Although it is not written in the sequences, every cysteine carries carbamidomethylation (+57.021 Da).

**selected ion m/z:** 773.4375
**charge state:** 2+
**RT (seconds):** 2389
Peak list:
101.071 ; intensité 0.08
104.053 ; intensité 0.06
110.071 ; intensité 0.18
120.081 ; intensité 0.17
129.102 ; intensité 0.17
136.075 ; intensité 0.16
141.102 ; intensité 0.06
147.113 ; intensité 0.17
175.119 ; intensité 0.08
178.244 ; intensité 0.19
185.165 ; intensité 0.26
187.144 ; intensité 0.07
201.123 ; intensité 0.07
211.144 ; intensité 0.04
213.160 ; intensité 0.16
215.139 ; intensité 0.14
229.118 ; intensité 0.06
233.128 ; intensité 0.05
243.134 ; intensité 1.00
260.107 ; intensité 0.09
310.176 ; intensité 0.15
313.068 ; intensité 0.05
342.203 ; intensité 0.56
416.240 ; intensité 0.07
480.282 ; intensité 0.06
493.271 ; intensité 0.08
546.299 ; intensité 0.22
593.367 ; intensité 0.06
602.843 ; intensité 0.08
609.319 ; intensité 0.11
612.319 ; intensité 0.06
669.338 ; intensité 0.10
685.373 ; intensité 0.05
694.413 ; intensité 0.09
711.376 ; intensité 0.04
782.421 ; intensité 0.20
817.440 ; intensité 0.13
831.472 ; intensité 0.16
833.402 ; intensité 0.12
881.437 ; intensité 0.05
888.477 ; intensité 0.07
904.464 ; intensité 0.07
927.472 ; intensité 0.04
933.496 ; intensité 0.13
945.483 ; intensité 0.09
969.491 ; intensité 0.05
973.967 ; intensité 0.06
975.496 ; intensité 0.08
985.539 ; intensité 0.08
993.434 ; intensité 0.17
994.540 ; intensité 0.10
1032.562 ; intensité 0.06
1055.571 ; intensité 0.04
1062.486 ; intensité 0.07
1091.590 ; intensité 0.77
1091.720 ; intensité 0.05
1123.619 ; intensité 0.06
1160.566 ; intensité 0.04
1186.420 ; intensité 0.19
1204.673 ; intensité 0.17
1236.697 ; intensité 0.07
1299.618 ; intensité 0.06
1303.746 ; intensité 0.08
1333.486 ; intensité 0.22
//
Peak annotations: 147.113 y1+ +K, 310.176 y2+ +Y, 480.282 y4+ +GI, 593.367 y5+ +L, 694.413 y6+ +T, 831.472 y7+ +H, 416.240 y7++, 994.540 y8+ +Y, 1091.590 y9+ +P, 546.299 y9++, 1204.673 y10+ +L, 602.843 y10++, 1303.746 y11+ +V, 243.134 b2+ +IE, 342.203 b3+ +V, 1123.619 b10+, 1236.697 b11+ +I, 129.102 y1-H2O+, 215.139 a2+, 185.165 int. VL-CO, 201.123 int. EV-CO, 211.144 int. LP, 213.160 int. VL, 229.118 int. EV, 612.319 int. PYHTL, 669.338 int. PYHTLG, 110.071 immonium H, 136.075 immonium Y
Sequences that fit:
#1 IEVLPYHTLGIYK [0.99]
Calculated monoisotopic mass: 1544.8603 Da
Intensity explained: 62%
Bond coverage: 11 of 12
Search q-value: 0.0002
Further peaks fit a co-eluting peptide: VMIHQPLGGVQGQASDIEIEAK (3+, m/z 774.07): 609.319 b5+, 904.464 y8+, 933.496 b9+, 975.496 y9+, 1032.562 b10+

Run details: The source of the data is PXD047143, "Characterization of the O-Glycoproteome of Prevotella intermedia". organism=Prevotella intermedia ATCC 25611 = DSM 20706. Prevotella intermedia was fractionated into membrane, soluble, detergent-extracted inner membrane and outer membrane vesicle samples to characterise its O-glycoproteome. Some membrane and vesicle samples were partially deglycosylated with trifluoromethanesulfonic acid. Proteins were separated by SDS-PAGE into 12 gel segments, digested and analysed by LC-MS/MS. Sample details: strain: ATCC 25611. Proteins were proteolysed with trypsin. Tandem mass spectra were obtained on Orbitrap Fusion Lumos by means of HCD fragmentation.